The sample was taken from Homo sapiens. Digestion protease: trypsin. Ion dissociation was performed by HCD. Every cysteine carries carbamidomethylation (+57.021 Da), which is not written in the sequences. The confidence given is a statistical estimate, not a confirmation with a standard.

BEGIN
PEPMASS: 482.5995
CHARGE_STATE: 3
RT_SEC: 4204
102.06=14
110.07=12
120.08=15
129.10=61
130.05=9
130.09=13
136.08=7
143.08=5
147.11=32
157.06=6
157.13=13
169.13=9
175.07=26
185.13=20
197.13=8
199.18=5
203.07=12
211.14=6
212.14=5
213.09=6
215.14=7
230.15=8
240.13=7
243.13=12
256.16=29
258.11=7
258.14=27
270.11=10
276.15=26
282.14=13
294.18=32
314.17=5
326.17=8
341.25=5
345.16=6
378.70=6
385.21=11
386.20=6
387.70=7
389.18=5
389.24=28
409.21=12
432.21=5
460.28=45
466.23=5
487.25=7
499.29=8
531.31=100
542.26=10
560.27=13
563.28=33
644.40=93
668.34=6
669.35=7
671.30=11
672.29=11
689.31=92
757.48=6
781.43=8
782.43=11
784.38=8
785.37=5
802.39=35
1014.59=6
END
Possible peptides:
* N[+0.9840]STKQEILAALEK (secure)
Formula: C62H108N16O23; Calculated mass: 1444.7773 Da; Cleavages seen: 10 of 12; From protein: Prosaposin (PSAP, P07602); Species: Homo sapiens; Order not shown by the fragments: N1-S2, T3-K4
Matched peaks:
- immonium E, 102.06
- y1-H2O, 129.10
- y1-NH3, 130.09
- int AA, 143.08
- y1, 147.11
- int LA-CO, 157.13
- a2, 175.07
- int LA, 185.13
- b2, 203.07
- int TK-H2O, 212.14
- int EI-CO, 215.14
- int TK, 230.15
- int EI, 243.13
- int LAA, 256.16
- int QE, 258.11
- y2-H2O, 258.14
- y2, 276.15
- int ALE, 314.17
- b6^2, 345.16
- int AALE, 385.21
- int KQE, 386.20
- y3, 389.24
- b4, 432.21
- y4, 460.28
- int TKQE, 487.25
- int KQEI, 499.29
- y5, 531.31
- b5-H2O, 542.26
- b5, 560.27
- y6, 644.40
- b6-H2O, 671.30
- b6-NH3, 672.29
- b6, 689.31
- y7, 757.48
- b7-H2O, 784.38
- b7-NH3, 785.37
- b7, 802.39
- y9, 1014.59